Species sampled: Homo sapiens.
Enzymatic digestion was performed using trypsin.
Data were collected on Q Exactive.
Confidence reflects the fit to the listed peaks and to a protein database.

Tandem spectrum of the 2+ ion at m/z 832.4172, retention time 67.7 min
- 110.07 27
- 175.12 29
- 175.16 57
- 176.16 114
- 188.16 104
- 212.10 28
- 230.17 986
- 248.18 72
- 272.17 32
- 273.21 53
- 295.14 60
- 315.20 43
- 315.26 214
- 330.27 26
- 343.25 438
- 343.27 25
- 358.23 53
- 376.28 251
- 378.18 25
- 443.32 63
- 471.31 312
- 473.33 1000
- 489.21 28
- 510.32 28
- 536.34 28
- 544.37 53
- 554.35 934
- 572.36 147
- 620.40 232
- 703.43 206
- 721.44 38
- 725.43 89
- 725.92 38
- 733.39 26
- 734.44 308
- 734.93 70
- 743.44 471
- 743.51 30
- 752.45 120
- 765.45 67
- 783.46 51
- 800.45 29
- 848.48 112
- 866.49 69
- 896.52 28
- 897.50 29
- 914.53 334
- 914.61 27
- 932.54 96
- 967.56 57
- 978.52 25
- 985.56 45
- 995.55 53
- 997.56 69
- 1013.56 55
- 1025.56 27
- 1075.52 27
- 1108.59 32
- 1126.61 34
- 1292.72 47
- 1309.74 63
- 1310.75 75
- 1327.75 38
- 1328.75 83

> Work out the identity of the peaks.
473.33: y2
230.17: tag ion
554.35: b3-98
343.25: b1
914.53: y6-98
471.31: b2
376.28: y1
620.40: y3
315.26: a1
703.43: y4-98
765.45: b5-98
443.32: a2
212.10: internal PN

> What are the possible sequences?
(+229.16)-LQT(+79.97)PNT(+79.97)FPK(+229.16)
Chance of being right: 0.99

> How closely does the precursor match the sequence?
The calculated m/z comes out at 832.4167, for an error of +0.6 ppm.

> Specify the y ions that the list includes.
y1, y2 and y3.